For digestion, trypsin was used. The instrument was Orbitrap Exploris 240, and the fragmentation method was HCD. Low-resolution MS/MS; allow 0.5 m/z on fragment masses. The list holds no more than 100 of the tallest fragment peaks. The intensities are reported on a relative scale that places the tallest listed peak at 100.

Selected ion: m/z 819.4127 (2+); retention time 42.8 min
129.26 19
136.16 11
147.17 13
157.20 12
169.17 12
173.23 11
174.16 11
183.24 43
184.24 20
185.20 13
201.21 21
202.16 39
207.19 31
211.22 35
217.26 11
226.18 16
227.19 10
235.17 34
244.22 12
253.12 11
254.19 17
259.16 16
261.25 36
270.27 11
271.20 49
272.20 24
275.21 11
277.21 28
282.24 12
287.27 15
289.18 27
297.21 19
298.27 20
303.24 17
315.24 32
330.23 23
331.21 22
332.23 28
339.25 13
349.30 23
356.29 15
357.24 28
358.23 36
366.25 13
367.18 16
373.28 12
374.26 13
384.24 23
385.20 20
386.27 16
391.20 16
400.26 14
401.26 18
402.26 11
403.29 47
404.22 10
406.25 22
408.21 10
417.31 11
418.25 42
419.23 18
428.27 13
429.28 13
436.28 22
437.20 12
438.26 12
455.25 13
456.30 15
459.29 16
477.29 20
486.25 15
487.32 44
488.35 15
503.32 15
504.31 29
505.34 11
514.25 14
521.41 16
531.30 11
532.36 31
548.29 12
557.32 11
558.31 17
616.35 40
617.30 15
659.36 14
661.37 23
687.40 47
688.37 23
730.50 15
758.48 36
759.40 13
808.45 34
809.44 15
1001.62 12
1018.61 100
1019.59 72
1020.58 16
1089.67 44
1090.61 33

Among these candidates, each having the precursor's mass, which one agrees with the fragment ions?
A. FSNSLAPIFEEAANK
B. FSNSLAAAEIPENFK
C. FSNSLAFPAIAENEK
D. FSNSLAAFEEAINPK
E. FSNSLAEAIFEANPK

Answer: A, FSNSLAPIFEEAANK.

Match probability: 0.99
Marked peaks: 147.17 = y_1 +K, 261.25 = y_2 +N, 403.29 = y_4 +AA, 532.36 = y_5 +E, 661.37 = y_6 +E, 808.45 = y_7 +F, 1018.61 = y_9 +PI, 1089.67 = y_10 +A, 235.17 = b_2 +FS, 349.30 = b_3 +N, 436.28 = b_4 +S, 244.22 = y_2-17, 315.24 = y_3-17, 217.26 = b_2-18, 418.25 = b_4-18, 531.30 = b_5-18, 207.19 = a_2, 408.21 = a_4, 332.23 = y_3 or b_3-17, 404.22 = y_4 iso1, 809.44 = y_7 iso1, 1019.59 = y_9 iso1, 1090.61 = y_10 iso1